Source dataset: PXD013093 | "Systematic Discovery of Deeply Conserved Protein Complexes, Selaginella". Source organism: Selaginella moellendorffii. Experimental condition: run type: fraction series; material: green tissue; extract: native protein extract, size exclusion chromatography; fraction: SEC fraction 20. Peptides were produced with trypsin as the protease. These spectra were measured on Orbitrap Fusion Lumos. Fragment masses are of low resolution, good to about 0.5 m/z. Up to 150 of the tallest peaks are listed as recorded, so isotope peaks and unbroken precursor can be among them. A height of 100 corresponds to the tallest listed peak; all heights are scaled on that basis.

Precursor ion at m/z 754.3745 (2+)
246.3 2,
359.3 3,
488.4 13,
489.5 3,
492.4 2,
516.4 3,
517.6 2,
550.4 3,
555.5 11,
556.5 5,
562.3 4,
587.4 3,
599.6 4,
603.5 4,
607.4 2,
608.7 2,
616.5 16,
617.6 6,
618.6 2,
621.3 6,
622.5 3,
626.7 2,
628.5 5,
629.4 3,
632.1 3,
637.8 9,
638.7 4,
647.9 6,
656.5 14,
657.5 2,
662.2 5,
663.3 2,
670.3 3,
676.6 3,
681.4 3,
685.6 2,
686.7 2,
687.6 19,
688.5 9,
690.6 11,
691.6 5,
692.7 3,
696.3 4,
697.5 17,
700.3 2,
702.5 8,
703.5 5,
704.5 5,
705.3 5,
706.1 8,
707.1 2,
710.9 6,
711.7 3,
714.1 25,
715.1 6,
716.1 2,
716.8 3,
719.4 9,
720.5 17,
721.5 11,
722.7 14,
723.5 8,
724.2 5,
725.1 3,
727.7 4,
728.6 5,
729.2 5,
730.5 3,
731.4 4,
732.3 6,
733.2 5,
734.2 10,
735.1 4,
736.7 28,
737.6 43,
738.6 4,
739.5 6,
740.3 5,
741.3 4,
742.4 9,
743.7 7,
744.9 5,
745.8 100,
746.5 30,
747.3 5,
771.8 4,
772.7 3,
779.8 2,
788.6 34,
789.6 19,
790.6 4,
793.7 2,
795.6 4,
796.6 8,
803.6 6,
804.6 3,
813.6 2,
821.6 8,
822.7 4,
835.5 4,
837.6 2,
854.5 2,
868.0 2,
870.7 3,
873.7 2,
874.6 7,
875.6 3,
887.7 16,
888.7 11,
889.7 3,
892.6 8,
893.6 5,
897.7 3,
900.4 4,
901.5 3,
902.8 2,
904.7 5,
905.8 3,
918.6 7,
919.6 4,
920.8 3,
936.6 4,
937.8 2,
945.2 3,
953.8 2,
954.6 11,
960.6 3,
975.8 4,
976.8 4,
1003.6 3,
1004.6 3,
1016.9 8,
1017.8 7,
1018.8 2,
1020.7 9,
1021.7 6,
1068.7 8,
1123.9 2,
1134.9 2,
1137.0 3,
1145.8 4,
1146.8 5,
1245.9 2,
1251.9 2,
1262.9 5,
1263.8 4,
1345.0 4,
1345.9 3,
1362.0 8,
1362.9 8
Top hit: FSQEEVTAQNQVK
How sure: confident
Modifications: none | Formula: C64H102N18O24 | Theoretical neutral mass: 1506.7314 Da | Precursor error: +2.0 ppm | Backbone bonds with an ion: 9 of 12 | Protein match: PUA domain-containing protein (SELMODRAFT_417664, D8S364) | Residues: 13-25
Assigned peaks: 246.3 (y2), 488.4 (y4), 616.5 (y5), 687.6 (y6), 788.6 (y7), 887.7 (y8), 1016.9 (y9), 1145.8 (y10), 637.8 (y11 2+), 492.4 (b4), 621.3 (b5), 720.5 (b6), 821.6 (b7), 892.6 (b8), 1020.7 (b9), 603.5 (b5-H2O), 702.5 (b6-H2O), 803.6 (b7-H2O), 874.6 (b8-H2O), 1003.6 (b9-NH3), 745.8 (p-H2O 2+), 489.5 (y4 M+1), 617.6 (y5 M+1), 622.5 (b5 M+1), 688.5 (y6 M+1), 789.6 (y7 M+1), 822.7 (b7 M+1), 888.7 (y8 M+1), 893.6 (b8 M+1), 1004.6 (b9-NH3 M+1), 1021.7 (b9 M+1)